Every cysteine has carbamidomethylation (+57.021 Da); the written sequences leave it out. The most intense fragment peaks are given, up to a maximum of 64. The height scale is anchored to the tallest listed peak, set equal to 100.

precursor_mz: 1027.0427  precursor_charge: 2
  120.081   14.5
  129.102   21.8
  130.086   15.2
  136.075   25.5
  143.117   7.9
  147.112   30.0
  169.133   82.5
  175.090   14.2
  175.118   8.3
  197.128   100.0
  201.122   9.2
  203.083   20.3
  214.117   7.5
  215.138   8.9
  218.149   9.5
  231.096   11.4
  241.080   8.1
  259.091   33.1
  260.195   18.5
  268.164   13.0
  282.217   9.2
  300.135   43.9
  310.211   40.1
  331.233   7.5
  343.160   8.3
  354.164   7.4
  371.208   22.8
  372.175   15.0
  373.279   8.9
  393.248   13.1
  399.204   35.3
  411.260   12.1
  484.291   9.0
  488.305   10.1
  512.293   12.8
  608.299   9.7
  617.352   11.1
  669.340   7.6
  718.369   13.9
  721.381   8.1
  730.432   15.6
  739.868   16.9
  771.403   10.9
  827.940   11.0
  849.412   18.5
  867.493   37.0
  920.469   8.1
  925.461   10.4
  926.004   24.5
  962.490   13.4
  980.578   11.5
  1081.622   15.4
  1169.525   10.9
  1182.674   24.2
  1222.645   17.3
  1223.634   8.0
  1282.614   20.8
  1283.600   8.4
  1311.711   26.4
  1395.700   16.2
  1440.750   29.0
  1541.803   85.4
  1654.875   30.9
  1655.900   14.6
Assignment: MAPVITEETTLHLEDIIK (prob. 99%)
Error: -5.1 ppm
Bond coverage: 16 of 17
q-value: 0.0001
Order not fixed by the main ion series: M1-A2
Peak annotations:
129.102 y1-H2O
130.086 y1-NH3
147.112 y1
169.133 int PV-CO
175.090 a2
197.128 int PV
203.083 b2
215.138 int IT
231.096 int TE
241.080 int EE-H2O
259.091 int EE
260.195 y2
268.164 int APV
300.135 b3
310.211 int PVI
371.208 a4
373.279 y3
399.204 b4
411.260 int PVIT
484.291 a5
488.305 y4
512.293 b5
617.352 y5
669.340 int PVITEE
730.432 y6
771.403 y13²⁺
827.940 y14²⁺
867.493 y7
926.004 y16²⁺
980.578 y8
1081.622 y9
1182.674 y10
1311.711 y11
1440.750 y12
1541.803 y13
1654.875 y14

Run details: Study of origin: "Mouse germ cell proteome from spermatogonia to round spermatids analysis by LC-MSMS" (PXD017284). The analysed material came from Mus musculus. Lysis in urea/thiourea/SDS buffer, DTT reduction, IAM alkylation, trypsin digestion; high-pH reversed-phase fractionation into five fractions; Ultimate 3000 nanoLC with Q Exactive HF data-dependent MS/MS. Experimental condition: material: male germ cells; fraction: fraction 2. The protease here was trypsin. Precursors were fragmented using HCD; instrument: Q Exactive HF.